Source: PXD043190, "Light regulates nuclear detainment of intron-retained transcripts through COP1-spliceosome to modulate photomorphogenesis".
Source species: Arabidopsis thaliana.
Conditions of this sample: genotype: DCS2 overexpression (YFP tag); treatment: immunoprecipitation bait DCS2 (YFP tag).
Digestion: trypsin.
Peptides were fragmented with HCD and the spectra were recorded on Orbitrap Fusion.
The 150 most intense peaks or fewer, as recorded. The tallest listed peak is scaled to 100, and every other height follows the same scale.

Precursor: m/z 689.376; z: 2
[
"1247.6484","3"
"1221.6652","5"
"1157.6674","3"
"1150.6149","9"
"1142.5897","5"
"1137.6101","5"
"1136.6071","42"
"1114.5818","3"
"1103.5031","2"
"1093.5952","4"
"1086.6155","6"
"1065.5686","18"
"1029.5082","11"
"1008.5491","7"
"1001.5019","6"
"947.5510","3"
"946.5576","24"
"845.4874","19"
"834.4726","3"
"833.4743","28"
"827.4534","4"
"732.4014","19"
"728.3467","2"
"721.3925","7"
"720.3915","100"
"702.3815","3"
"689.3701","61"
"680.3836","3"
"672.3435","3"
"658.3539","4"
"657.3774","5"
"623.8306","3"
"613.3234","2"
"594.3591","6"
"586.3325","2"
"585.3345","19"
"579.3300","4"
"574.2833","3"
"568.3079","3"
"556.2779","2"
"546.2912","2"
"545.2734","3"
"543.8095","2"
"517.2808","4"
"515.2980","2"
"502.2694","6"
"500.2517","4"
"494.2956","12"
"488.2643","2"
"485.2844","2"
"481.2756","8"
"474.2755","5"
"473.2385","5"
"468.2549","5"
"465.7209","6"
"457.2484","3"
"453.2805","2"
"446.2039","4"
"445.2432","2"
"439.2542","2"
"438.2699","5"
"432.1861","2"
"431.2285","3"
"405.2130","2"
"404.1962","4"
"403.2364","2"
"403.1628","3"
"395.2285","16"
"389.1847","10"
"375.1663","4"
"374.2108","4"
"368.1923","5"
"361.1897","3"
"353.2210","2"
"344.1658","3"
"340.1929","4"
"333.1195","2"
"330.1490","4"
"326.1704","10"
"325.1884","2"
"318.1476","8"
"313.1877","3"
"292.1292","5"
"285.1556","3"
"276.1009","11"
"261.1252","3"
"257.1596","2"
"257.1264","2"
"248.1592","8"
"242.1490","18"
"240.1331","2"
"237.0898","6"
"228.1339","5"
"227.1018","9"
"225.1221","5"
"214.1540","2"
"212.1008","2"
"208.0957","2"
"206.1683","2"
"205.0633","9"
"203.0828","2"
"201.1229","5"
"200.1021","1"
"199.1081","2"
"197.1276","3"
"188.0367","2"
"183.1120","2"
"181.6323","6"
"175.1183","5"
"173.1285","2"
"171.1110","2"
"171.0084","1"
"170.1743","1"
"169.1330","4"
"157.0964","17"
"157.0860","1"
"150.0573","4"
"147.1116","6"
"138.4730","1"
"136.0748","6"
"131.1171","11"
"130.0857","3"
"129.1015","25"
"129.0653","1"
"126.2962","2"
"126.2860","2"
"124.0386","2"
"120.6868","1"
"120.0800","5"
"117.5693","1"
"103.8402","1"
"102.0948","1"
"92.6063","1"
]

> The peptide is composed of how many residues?
It has 13 residues.

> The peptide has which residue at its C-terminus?
Lysine, K.

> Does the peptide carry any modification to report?
Yes, it is modified: oxidation on M5.

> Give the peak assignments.
147.11 → y(1)
248.16 → y(2)
395.23 → y(3)
494.30 → y(4)
720.39 → y(6)
833.47 → y(7)
946.56 → y(8)
1093.60 → y(9)
1150.61 → y(10)
1221.67 → y(11)
157.10 → b(2)
228.13 → b(3)
285.16 → b(4)
432.19 → b(5)
545.27 → b(6)
658.35 → b(7)
130.09 → y(1)-NH3
702.38 → y(6)-H2O
1086.62 → y(10)-CH4SO
368.19 → b(5)-CH4SO
481.28 → b(6)-CH4SO
594.36 → b(7)-CH4SO
129.10 → a(2)
257.16 → a(4)
404.20 → a(5)
517.28 → a(6)
657.38 → prec-CH4SO^2
689.37 → prec^2
276.10 → int(AGM[+15.9949])
318.15 → int(GM[+15.9949]L)
326.17 → int(PEV)
374.21 → int(M[+15.9949]LL)
375.17 → int(VAGM[+15.9949])
389.18 → int(AGM[+15.9949]L)
431.23 → int(GM[+15.9949]LL)
439.25 → int(LPEV)
473.24 → int(PEVF)
574.28 → int(PEVFT)
120.08 → Imm-F
721.39 → y(6) M+1
834.47 → y(7) M+1

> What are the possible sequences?
GVAGM[+15.9949]LLPEVFTK
Chance of being right: 0.99
Other candidates: none in contention